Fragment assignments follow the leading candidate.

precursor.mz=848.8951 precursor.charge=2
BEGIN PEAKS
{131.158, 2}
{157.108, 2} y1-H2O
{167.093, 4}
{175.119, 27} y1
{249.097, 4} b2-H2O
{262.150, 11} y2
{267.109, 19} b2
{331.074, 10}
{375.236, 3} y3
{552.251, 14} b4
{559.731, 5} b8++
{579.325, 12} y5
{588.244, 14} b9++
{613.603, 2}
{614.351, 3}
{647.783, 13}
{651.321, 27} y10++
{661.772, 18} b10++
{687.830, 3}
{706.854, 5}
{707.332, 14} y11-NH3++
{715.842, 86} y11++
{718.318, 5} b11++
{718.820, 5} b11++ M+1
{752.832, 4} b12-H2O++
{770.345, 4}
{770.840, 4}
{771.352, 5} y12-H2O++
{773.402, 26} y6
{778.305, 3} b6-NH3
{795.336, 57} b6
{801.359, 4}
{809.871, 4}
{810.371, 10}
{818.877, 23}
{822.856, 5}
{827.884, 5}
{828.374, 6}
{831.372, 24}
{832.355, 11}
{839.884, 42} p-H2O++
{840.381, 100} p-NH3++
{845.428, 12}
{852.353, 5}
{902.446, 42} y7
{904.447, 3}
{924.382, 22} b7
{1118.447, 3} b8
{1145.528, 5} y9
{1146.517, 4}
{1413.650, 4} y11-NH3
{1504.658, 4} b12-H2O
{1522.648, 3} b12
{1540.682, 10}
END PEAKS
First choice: HEERQDEH[Carbamidomethyl]GFISR (90%)
PTMs: carbamidomethylation on H8
Elemental formula: C70H105N25O25
Intensity explained: 77%
Bonds covered: 10 of 12
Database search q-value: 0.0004
Source protein: Alpha-crystallin B chain (CRYAB, P02511)
Species: Homo sapiens
Precursor neutral mass: 1695.776 Da

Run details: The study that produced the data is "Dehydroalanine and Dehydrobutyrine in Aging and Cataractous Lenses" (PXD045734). The sample originates from Homo sapiens. Experimental condition: material: lens fiber cells; extract: urea-insoluble fraction; lens region: cortex. Proteins were cut into peptides with trypsin. Instrument used: Q Exactive. Fragmentation used: HCD.